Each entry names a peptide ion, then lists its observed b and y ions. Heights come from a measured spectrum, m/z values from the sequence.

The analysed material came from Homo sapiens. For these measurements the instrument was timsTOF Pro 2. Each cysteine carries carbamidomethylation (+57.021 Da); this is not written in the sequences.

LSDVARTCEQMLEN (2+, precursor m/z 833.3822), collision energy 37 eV
262.103 79 y2
375.187 28 y3
415.219 64 b4
506.228 100 y4
743.405 28 b7
903.435 26 b8
1032.478 59 b9
1160.536 58 b10
1291.577 10 b11
1404.661 20 b12

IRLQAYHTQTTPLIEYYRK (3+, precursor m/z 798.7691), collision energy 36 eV
436.237 11 y6^2
441.751 66 b7^2
466.277 43 y3
492.275 100 b8^2
541.306 59 y8^2
556.304 80 b9^2
582.372 5 b5
606.828 60 b10^2
629.341 32 y4
657.352 59 b11^2
706.383 51 y11^2
758.383 56 y5
762.420 72 b13^2
825.436 61 y13^2
882.494 13 b7
883.483 73 b15^2
984.551 39 y7
1046.547 40 b17^2
1063.057 25 y17^2
1081.604 57 y8
1182.652 49 y9
1212.648 41 b10
1313.696 65 b11

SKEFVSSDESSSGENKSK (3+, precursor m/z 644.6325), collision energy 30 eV
234.145 100 y2
345.177 56 b3
375.193 62 y7^2
476.283 51 y4
526.746 60 y10^2
627.776 57 y12^2
662.347 56 y6
671.292 49 y13^2
794.360 65 y15^2
836.411 21 y8
858.882 68 y16^2
880.405 56 b8
923.443 38 y9
1096.479 26 b10

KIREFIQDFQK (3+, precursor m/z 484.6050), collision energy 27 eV
264.169 53 b4^2
275.171 47 y2
337.703 49 b5^2
394.245 50 b6^2
398.287 62 b3
422.240 31 y3
458.274 33 b7^2
515.788 62 b8^2
527.330 33 b4
537.267 43 y4
589.322 40 b9^2
605.814 51 y9^2
662.356 100 y10^2
665.325 98 y5
674.398 32 b5
778.409 28 y6
787.482 21 b6
915.541 30 b7
1030.568 14 b8

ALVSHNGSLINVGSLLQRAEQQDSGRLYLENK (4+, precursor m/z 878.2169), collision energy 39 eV
261.156 7 y2
390.198 29 y3
440.238 53 b9^2
503.282 53 y4
508.288 29 b5
540.296 36 y9^2
553.801 37 b11^2
603.336 15 b12^2
622.331 25 b6
661.839 25 y11^2
666.346 30 y5
725.868 39 y12^2
766.384 27 b8
879.468 100 b9
992.552 26 y8
1081.072 35 y18^2
1106.595 34 b11
1153.098 34 y20^2
1202.633 26 y21^2
1216.138 29 b23^2
1259.654 22 y22^2

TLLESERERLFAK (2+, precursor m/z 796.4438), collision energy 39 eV
634.404 52 y5
763.446 100 y6
829.441 35 b7
958.484 44 b8
1114.585 36 b9
1227.669 29 b10

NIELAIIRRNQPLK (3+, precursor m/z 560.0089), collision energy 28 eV
228.134 28 b2
357.177 51 b3
357.250 14 y3
540.338 32 b9^2
569.364 65 y9^2
604.883 33 y10^2
654.382 26 b6
661.389 24 b11^2
661.425 44 y11^2
725.946 100 y12^2
755.452 22 y6
766.457 25 b13^2
782.488 20 y13^2

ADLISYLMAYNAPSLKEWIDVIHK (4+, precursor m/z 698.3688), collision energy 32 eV
413.239 99 b4
500.271 64 b5
611.351 46 y5
663.335 46 b6
684.388 63 y11^2
732.914 76 y12^2
768.433 93 y13^2
776.419 49 b7
825.454 79 y14^2
906.986 65 y15^2
907.459 66 b8
942.504 100 y16^2
978.496 52 b9
1008.025 53 y17^2
1039.557 7 y8
1064.567 36 y18^2
1167.652 56 y9
1464.821 39 y12

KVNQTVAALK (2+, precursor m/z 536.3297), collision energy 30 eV
228.171 47 b2
260.197 32 y2
331.234 38 y3
342.214 38 b3
402.271 34 y4
470.272 38 b4
501.340 14 y5
571.320 27 b5
602.387 28 y6
670.388 40 b6
730.446 12 y7
741.425 70 b7
812.462 100 b8
844.489 83 y8
925.547 54 b9
943.557 53 y9